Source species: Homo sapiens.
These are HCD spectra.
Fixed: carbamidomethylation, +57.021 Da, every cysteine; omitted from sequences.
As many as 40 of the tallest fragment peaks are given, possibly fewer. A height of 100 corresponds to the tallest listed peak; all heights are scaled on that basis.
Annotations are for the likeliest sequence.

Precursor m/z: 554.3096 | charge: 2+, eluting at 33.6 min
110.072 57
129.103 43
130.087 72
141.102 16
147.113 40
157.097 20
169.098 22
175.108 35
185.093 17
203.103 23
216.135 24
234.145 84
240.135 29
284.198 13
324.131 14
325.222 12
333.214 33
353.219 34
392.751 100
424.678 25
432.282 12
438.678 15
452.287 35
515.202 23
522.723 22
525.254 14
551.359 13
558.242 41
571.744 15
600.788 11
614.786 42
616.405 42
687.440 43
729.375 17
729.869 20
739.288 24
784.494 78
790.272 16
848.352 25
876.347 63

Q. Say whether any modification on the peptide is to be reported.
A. None to report.

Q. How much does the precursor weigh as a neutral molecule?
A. (m/z − 1.00728) × 2 = 1106.605 Da.

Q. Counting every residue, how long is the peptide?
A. The peptide has 11 residues.

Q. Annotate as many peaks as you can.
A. 147.11 [y1 +K]; 234.15 [y2 +S]; 333.21 [y3 +V]; 432.28 [y4 +V]; 616.41 [y6 +AL]; 687.44 [y7 +A]; 784.49 [y8 +P]; 392.75 [y8^2]; 324.13 [b3 +EGH]; 129.10 [y1-H2O]; 130.09 [y1-NH3]; 216.14 [y2-H2O]; 141.10 [int(PA-CO)]; 169.10 [int(PA)]; 240.14 [int(PAA)]; 284.20 [int(ALV)]; 353.22 [int(PAAL)]; 452.29 [int(PAALV)]; 551.36 [int(PAALVV)]; 110.07 [Imm-H]

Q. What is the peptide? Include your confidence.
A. EGHPAALVVSK, fairly high, 90%

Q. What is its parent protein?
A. Protein FAM234B (FAM234B, A2RU67), residues 569 to 579.